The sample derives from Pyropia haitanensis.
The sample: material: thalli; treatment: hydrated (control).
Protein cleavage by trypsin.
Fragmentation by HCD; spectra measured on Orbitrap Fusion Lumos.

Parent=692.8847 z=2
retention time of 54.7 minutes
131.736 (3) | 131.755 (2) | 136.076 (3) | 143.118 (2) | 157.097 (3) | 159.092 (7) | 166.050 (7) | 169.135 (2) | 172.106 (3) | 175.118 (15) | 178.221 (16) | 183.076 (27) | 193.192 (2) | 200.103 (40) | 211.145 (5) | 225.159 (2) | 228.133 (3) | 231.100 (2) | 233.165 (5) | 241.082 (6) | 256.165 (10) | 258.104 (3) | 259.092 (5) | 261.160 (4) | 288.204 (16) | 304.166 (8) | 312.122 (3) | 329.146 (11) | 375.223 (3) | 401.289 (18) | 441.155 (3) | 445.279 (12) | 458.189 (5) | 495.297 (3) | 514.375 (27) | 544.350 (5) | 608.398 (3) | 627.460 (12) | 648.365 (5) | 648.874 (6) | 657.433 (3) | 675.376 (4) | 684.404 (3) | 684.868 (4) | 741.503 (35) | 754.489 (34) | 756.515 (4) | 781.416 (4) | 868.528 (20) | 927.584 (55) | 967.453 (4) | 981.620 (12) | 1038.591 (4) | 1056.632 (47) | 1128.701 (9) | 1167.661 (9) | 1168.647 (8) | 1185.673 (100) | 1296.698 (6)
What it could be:
1. AQEEWNILILR (99%)
Modifications: none; Formula: C63H101N17O18; Calculated mass: 1383.7510 Da; Intensity explained: 68%; Cleavages seen: 9 of 10; Residues whose order the peaks leave open: A1-Q2
Peak identities:
* 175.118 = y1
* 288.204 = y2
* 401.289 = y3
* 514.375 = y4
* 627.460 = y5
* 741.503 = y6
* 927.584 = y7
* 1056.632 = y8
* 1185.673 = y9
* 200.103 = b2
* 329.146 = b3
* 458.189 = b4
* 1167.661 = y9-H2O
* 1168.647 = y9-NH3
* 1296.698 = y10-NH3
* 648.365 = y10-H2O++
* 183.076 = b2-NH3
* 312.122 = b3-NH3
* 441.155 = b4-NH3
* 967.453 = b8-NH3
* 172.106 = a2
* 231.100 = internal EE-CO
* 241.082 = internal EE-H2O
* 259.092 = internal EE
* 159.092 = imm. W
Looks chimeric with: VGVFLNPLVGQLK (2+), giving b2 157.097, b3 256.165, y4 445.279, y5 544.350, y6 657.433, y7 754.489, y8 868.528, y9 981.620